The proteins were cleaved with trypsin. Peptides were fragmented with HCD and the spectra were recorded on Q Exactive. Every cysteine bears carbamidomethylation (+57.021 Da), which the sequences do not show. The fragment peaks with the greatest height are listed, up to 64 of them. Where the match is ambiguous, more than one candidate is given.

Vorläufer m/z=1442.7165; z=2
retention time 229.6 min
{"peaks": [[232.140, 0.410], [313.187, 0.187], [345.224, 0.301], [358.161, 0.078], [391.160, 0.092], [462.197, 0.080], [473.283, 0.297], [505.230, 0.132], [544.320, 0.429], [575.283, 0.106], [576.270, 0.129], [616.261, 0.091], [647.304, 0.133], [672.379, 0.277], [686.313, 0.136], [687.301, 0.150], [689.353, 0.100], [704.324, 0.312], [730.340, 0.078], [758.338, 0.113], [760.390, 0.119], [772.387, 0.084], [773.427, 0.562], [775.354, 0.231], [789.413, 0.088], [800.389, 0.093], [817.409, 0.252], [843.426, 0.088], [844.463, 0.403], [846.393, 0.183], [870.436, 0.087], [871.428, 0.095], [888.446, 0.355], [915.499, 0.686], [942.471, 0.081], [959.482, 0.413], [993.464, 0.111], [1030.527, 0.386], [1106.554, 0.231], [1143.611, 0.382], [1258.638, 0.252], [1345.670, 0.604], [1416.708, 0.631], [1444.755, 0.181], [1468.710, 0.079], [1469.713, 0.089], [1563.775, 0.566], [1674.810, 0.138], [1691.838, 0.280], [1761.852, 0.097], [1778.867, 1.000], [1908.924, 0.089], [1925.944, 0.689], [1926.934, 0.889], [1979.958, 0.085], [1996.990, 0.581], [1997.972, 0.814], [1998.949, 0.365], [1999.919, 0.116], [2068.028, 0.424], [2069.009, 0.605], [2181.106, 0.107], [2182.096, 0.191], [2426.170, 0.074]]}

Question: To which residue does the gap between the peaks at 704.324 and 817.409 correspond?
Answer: The gap amounts to 113.085; the matching residue is leucine or isoleucine (L/I) at residue mass 113.084.

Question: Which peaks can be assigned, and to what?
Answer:
mz,ion
232.140,y2 +GR
345.224,y3 +L
473.283,y4 +Q
544.320,y5 +A
672.379,y6 +Q
773.427,y7 +T
844.463,y8 +A
915.499,y9 +A
1030.527,y10 +D
1143.611,y11 +L
1258.638,y12 +D
1345.670,y13 +S
1416.708,y14 +A
1563.775,y15 +F
1691.838,y16 +Q
1778.867,y17 +S
1925.944,y18 +F
2181.106,y21 +LAA
313.187,b3 +LAQ
575.283,b5 +FD
704.324,b6 +E
817.409,b7 +L
888.446,b8 +A
959.482,b9 +A
1106.554,b10 +F
1468.710,b13 +SQF
1674.810,y16-NH3
1761.852,y17-NH3
1908.924,y18-NH3
1979.958,y19-NH3
686.313,b6-H2O
687.301,b6-NH3
800.389,b7-NH3
870.436,b8-H2O
871.428,b8-NH3
789.413,a7
358.161,internal DEL
391.160,internal QFD
462.197,internal AQFD
505.230,internal FDEL
1469.713,b13 isotope
1926.934,y18 isotope
2182.096,y21 isotope

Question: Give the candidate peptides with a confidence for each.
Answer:
#1 LAQFDELAAFSQFASDLDAATQAQLGR: very high

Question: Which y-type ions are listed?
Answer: y2, y3, y4, y5, y6, y7, y8, y9, y10, y11, y12, y13, y14, y15, y16, y17, y18 and y21.